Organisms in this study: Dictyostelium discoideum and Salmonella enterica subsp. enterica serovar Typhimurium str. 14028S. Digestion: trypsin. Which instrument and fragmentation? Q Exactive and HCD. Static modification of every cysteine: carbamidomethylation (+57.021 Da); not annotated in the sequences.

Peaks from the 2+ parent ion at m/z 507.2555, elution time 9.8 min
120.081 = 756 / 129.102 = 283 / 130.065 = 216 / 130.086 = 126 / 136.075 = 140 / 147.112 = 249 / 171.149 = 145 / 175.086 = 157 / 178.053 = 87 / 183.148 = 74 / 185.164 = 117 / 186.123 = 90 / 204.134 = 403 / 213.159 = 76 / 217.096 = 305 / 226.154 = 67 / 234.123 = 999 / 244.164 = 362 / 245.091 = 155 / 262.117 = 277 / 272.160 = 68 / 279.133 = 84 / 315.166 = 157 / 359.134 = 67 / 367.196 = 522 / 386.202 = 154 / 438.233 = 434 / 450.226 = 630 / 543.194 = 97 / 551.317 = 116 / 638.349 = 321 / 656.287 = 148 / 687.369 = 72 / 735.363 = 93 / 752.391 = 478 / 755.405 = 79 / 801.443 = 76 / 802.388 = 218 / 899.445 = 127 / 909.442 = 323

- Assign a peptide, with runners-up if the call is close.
  NFNSLAYGK (prob. 99%)

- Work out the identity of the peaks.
  imm. F 120.081
y1-H2O 129.102
y1-NH3 130.086
imm. Y 136.075
y1 147.112
y2-H2O 186.123
y2 204.134
a2 234.123
b2-NH3 245.091
b2 262.117
int(SLA) 272.160
int(NSL) 315.166
b3-NH3 359.134
y3 367.196
int(NSLA) 386.202
y4 438.233
y5 551.317
y6 638.349
y7-NH3 735.363
y7 752.391

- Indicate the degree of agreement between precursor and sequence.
  Computed m/z 507.2562, giving -1.3 ppm error.